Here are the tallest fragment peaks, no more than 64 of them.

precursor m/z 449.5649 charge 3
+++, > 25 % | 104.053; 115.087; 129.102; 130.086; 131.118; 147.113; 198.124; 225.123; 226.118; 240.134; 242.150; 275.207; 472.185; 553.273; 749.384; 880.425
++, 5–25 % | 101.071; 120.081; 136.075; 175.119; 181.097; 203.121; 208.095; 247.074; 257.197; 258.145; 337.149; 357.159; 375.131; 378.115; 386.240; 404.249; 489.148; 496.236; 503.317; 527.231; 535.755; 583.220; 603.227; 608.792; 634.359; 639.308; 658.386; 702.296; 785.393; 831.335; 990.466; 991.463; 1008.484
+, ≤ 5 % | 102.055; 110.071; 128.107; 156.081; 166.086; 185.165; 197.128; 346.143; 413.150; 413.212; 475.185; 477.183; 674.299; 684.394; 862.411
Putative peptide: IQPQMDMVEKK (99%)
Mods: none
Theoretical neutral mass: 1345.6734 Da
Intensity explained: 74%
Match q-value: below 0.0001
Protein: Ketosamine-3-kinase (Fn3krp, Q8K274)
Observed mass: 1345.673 Da
Assigned peaks:
imm. Q: 101.07
imm. E: 102.06
imm. M: 104.05
y1-H2O: 129.10
y1-NH3: 130.09
y1: 147.11
int QP-CO: 198.12
b2-NH3: 225.12
int QP: 226.12
int EK-H2O: 240.13
b2: 242.15
int MD: 247.07
y2-H2O: 257.20
int EK: 258.15
y2: 275.21
int DMV: 346.14
int PQM: 357.16
int QMD: 375.13
int MDM: 378.12
y3-H2O: 386.24
y3: 404.25
int PQMD: 472.19
int DMVE: 475.19
int MDMV: 477.18
y8-NH3^2: 496.24
y4: 503.32
y9^2: 553.27
int PQMDM: 603.23
y10-NH3^2: 608.79
y5: 634.36
int PQMDMV: 702.30
y6: 749.38
y7-H2O: 862.41
y7: 880.43
y8-H2O: 990.47
y8-NH3: 991.46
y8: 1008.48

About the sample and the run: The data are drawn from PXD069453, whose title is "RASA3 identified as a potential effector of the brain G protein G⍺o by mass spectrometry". Sample: Mus musculus. The sample: material: whole brain lysate immunoprecipitate; treatment: control IgG IP; extract: gel plug in-gel tryptic digest. Protease used: trypsin. Acquired on Q Exactive Plus.